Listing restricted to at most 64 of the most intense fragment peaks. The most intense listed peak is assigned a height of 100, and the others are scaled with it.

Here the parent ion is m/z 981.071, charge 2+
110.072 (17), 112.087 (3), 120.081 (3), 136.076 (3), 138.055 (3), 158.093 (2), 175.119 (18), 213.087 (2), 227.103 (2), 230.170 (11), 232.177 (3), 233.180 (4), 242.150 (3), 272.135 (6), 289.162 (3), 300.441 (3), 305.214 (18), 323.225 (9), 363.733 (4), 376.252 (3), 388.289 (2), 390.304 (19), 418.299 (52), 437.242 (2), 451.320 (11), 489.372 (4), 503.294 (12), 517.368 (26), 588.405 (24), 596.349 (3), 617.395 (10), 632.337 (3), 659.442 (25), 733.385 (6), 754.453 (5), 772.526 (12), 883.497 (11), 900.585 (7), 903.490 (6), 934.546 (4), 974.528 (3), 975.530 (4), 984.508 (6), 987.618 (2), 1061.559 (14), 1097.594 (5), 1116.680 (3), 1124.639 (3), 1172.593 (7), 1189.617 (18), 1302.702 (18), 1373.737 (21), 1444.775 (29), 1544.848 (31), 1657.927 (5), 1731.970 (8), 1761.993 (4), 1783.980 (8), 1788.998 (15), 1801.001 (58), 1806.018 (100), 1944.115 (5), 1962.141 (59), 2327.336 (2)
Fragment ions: {"112.09": "imm. R-NH3", "158.09": "y1-NH3", "175.12": "y1", "242.15": "int(IQ)", "272.14": "y2-NH3", "289.16": "y2", "305.21": "cleaved tag", "390.30": "a1", "418.30": "b1", "489.37": "a2", "503.29": "y4", "517.37": "b2", "588.41": "b3", "632.34": "y5", "659.44": "b4", "733.39": "y6", "772.53": "b5", "900.59": "b6", "903.49": "y8", "974.53": "y9", "987.62": "b7", "1061.56": "y10", "1172.59": "y11-NH3", "1189.62": "y11", "1302.70": "y12", "1373.74": "y13", "1444.78": "y14"}
Interpretation: [TMTpro]-LVAAIQSAGLTETLNR
Match confidence: 99%
Other possibilities: none close
Modifications: a TMTpro tag on the N-terminus | Molecular formula: C79[13C]7H150N22[15N]2O27 | Species: Homo sapiens | Measured neutral mass: 1960.127 Da | Peptide ends: one end was not made by the enzyme | Stretches of unproven order: G9-L10, T13-L14

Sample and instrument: organism=Homo sapiens. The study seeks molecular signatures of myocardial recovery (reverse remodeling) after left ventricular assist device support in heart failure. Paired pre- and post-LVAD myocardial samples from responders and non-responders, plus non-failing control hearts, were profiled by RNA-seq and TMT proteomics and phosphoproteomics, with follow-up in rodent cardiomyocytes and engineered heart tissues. The digestion used trypsin. Analysis was carried out on Q Exactive HF-X. Charge deconvolution was applied to those fragments whose charge was readable.